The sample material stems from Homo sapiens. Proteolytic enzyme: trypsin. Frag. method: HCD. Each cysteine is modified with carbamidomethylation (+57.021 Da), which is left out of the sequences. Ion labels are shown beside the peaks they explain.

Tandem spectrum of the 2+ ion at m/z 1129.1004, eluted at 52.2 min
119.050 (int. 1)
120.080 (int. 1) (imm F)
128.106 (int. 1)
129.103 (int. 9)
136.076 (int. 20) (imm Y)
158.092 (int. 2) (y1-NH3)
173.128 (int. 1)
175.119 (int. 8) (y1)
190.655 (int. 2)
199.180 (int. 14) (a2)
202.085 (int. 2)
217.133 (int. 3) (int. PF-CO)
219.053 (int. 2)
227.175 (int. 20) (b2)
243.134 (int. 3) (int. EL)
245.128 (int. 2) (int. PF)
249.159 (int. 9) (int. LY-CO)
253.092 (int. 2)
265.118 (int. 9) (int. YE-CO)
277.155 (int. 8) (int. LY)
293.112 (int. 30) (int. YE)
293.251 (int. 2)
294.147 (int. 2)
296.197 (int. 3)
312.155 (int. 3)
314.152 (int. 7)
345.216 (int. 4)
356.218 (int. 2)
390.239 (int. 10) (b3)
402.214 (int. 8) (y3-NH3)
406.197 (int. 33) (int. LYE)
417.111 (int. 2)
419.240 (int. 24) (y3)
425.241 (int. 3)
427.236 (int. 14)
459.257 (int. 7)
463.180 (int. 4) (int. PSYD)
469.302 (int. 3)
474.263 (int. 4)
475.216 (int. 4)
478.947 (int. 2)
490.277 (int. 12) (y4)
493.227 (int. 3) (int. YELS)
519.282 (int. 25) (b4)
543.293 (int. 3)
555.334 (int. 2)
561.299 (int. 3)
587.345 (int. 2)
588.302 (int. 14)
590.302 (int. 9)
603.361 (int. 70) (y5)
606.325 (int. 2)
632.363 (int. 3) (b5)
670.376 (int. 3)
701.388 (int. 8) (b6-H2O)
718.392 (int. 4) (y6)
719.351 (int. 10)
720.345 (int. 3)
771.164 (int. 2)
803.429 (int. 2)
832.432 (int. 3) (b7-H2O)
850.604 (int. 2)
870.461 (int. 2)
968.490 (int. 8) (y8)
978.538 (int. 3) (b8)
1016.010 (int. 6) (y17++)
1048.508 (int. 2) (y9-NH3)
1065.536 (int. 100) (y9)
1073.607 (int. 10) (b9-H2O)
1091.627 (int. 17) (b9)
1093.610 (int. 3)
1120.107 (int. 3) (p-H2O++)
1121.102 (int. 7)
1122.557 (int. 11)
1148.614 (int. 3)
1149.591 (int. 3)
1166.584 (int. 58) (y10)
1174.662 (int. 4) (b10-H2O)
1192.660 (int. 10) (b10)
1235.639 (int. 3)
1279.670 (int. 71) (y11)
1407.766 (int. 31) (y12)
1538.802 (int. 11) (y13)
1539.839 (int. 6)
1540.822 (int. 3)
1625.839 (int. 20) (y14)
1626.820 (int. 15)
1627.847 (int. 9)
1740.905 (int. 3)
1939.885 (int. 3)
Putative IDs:
* ILYELSMKLTPSYDLAPFR	99%
Modified residues: none
Precursor error: -0.1 ppm
Intensity explained: 77%
Protein match: Peroxisomal sarcosine oxidase (PIPOX, Q9P0Z9)